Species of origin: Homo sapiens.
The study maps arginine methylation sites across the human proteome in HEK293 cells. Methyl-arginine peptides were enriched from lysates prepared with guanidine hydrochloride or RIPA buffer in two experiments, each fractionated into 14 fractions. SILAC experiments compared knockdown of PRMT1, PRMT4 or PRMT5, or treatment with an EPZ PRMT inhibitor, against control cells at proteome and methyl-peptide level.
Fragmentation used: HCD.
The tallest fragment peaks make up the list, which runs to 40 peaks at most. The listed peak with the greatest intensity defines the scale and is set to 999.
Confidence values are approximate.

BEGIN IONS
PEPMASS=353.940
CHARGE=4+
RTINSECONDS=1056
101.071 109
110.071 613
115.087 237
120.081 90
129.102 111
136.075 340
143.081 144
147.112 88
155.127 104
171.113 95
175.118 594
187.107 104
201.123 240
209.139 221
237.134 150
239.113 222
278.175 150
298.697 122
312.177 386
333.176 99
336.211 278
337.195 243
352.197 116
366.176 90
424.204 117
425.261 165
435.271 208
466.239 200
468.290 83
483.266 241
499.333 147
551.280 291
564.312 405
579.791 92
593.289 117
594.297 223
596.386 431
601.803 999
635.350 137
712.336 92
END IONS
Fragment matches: 175.12: y1 +R, 312.18: y2 +H, 425.26: y3 +I, 601.80: y9²⁺, 593.29: y9-NH3²⁺, 712.34: internal PTNREN, 110.07: imm(H), 136.08: imm(Y)
Sequence: LPTNRENYIHR (fairly confident, 90%)
PTMs: none; Molecular formula: C61H97N21O18; Explained intensity: 37%; Neutral mass: 1411.731 Da